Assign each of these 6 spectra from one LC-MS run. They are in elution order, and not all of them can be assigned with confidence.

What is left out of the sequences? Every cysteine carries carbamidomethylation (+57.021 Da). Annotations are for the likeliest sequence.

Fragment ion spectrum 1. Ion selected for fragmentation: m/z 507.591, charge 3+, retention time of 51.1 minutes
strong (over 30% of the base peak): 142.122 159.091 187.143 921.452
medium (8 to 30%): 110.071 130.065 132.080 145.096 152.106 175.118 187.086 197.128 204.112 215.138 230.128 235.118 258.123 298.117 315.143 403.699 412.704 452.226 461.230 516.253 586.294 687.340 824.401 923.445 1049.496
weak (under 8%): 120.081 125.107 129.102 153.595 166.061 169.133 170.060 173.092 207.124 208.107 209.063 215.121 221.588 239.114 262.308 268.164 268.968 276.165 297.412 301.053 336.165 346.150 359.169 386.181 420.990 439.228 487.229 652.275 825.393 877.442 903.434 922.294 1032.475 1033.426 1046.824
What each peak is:
- 175.118: y1 +R
- 276.165: y2 +T
- 439.228: y3 +Y
- 586.294: y4 +F
- 687.340: y5 +T
- 824.401: y6 +H
- 412.704: y6++
- 921.452: y7 +P
- 461.230: y7++
- 215.138: b2 +LT
- 403.699: y6-H2O++
- 903.434: y7-H2O
- 452.226: y7-H2O++
- 1032.475: y8-NH3
- 516.253: y8-H2O++
- 197.128: b2-H2O
- 268.164: b3-H2O
- 187.143: a2
- 145.096: int. TA-CO
- 173.092: int. TA
- 207.124: int. PH-CO
- 230.128: int. AW-CO
- 235.118: int. PH
- 239.114: int. HT
- 258.123: int. AW
- 315.143: int. WQ
- 336.165: int. PHT
- 359.169: int. TAW
- 386.181: int. AWQ
- 487.229: int. TAWQ
- 110.071: immonium H
- 120.081: immonium F
- 159.091: immonium W
Putative peptide: LTAWQPHTFYTR
Posterior probability: 99%

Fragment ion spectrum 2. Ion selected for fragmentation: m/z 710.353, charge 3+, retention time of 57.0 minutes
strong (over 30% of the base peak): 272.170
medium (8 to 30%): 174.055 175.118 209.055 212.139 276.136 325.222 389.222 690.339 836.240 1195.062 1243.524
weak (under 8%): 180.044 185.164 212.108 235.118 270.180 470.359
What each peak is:
- 175.118: y1 +R
- 272.170: y2 +P
- 276.136: b2 +M[Oxidation]K
- 389.222: b3 +L
- 212.139: b2-CH4SO
- 325.222: b3-CH4SO
Putative peptide: M[Oxidation]KLPIFLDNHSTTPMDPR
Posterior probability: 60%

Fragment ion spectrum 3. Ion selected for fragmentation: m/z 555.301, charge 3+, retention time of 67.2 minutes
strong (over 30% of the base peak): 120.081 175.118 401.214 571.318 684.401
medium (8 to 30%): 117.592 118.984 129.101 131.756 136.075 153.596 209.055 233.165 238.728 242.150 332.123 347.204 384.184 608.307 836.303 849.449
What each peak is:
- 175.118: y1 +R
- 401.214: y3 +PE
- 571.318: y5 +GI
- 684.401: y6 +L
- 849.449: b8
- 384.184: y3-NH3
- 242.150: int. QL
Putative peptide: LASHQLAQMLGIPER
Posterior probability: 90%

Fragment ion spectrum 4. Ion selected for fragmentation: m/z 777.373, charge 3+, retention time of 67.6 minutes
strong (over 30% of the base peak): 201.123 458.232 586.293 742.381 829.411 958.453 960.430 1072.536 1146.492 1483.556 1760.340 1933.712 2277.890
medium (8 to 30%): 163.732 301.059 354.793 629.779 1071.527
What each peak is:
- 458.232: y4
- 586.293: y5 +Q
- 742.381: y7 +GV
- 829.411: y8 +S
- 958.453: y9 +E
- 1071.527: y10 +I
- 1146.492: b9
- 1072.536: y10 iso1
Putative peptide: ASSWQDREWIIESGVQPGER
Posterior probability: 90%

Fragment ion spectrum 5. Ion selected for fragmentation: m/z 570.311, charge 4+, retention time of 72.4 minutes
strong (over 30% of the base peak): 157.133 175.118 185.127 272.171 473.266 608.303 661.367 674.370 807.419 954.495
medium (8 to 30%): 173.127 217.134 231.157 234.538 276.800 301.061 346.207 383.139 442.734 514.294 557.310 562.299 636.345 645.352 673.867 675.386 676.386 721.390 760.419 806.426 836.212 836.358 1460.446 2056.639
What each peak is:
- 175.118: y1 +R
- 272.171: y2 +P
- 514.294: y4 +LE
- 661.367: y5 +F
- 562.299: y16+++
- 473.266: b9++
- 645.352: b13++
- 673.867: b14++ +G
- 557.310: b11-H2O++
- 636.345: b13-H2O++
Putative peptide: GRLPGIVHDVSASGATVFLEPR
Posterior probability: 90%

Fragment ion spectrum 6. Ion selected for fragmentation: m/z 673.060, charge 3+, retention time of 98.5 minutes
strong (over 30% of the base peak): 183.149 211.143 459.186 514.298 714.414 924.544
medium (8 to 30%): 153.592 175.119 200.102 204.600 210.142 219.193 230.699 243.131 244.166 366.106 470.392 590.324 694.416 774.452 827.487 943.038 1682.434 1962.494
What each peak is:
- 175.119: y1 +R
- 514.298: y4 +PLE
- 714.414: y6 +SL
- 827.487: y7 +I
- 924.544: y8 +P
- 694.416: b7
Putative peptide: AALEPIVAQSLPISLPLER
Posterior probability: 90%

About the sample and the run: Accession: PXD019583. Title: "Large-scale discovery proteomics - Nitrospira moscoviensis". This sample is of Nitrospira moscoviensis origin. Experimental condition: run type: fraction series; strain: M-1; genome: NZ_CP011801.1; material: cells; medium: NOB mineral salts medium with nitrite; setting: membrane bioreactor, steady state; extract: soluble protein fraction, high pH reversed-phase fractionated; fraction: high pH fraction 7. Cleavage enzyme: trypsin. Mass spectrometer used: Q Exactive.